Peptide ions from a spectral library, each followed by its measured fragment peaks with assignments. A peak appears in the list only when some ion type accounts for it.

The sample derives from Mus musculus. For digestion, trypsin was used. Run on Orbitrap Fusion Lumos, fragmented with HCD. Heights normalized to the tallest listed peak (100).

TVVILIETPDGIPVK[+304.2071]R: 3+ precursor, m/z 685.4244
173.129 62 a2
175.119 15 y1
185.165 16 int. VI-CO
199.181 20 int. IL-CO
201.124 100 b2
213.160 19 int. VI
215.139 5 int. IE-CO
227.176 21 int. IL
243.134 9 int. IE
300.192 73 b3
326.244 9 int. VIL
385.281 6 a4
395.265 6 b4-H2O
402.275 12 y4^2
413.276 23 b4
487.328 54 y6^2
508.350 6 b5-H2O
526.361 6 b5
593.368 40 y8^2
643.892 32 y9^2
699.409 8 y10-H2O^2
699.910 11 y10-H2O^2 M+1
708.414 42 y10^2
708.915 48 y10^2 M+1
764.956 37 y11^2
765.457 58 y11^2 M+1
786.517 10 y4-NH3
803.543 21 y4
821.499 25 y12^2
821.999 43 y12^2 M+1
878.042 7 y13^2
878.541 14 y13^2 M+1
973.649 14 y6
1185.730 26 y8
Confidence: confident, 99%

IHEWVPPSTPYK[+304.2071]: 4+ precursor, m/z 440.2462
110.071 20 immonium H
136.076 35 immonium Y
159.092 10 immonium W
251.151 42 b2
264.135 11 int. PPS-H2O
282.145 6 int. PPS
305.215 53 cleaved tag
356.223 17 y3^2
362.183 5 b3-H2O
380.193 54 b3
383.193 29 int. PPST
451.320 100 y1
538.279 10 a4
566.274 19 b4
614.385 28 y2
637.346 7 a5
665.342 32 b5
711.438 28 y3
Confidence: confident, 99%

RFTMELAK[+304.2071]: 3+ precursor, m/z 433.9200
102.055 12 immonium E
104.053 7 immonium M
120.081 4 immonium F
226.163 3 y1^2
261.683 3 y2^2
287.150 2 b2-NH3
304.177 5 b2
305.215 56 cleaved tag
377.230 3 a3
387.214 5 b3-H2O
388.197 3 b3-NH3
405.225 18 b3
451.320 97 y1
508.270 18 a4
519.236 2 b4-NH3
522.357 53 y2
536.266 32 b4
635.441 5 y3
637.313 55 a5
648.282 4 b5-NH3
665.308 100 b5
750.398 13 a6
778.392 11 b6
Confidence: confident, 99%

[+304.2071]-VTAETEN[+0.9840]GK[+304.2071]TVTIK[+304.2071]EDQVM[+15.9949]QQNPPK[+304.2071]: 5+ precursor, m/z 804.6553
184.108 5 int. NP-CO
212.103 8 int. NP
274.690 23 y2^2
305.215 16 cleaved tag
323.217 54 y3^2
376.288 7 a1
404.283 22 b1
451.320 60 y1
505.331 7 b2
548.373 99 y2
576.367 13 b3
627.417 6 y3-H2O
645.426 100 y3
705.412 21 b4
742.442 6 y4-NH3
759.470 31 y4
770.429 12 b9^2
796.138 10 b14^3
806.458 11 b5
820.959 10 b10^2
839.156 7 b15^3
870.494 9 b11^2
877.496 19 b16^3
920.182 15 b17^3
935.505 16 b6
953.205 8 b18^3
953.537 18 b18^3 M+1
998.558 9 y6-NH3
1050.527 41 b7
Confidence: probable, 85%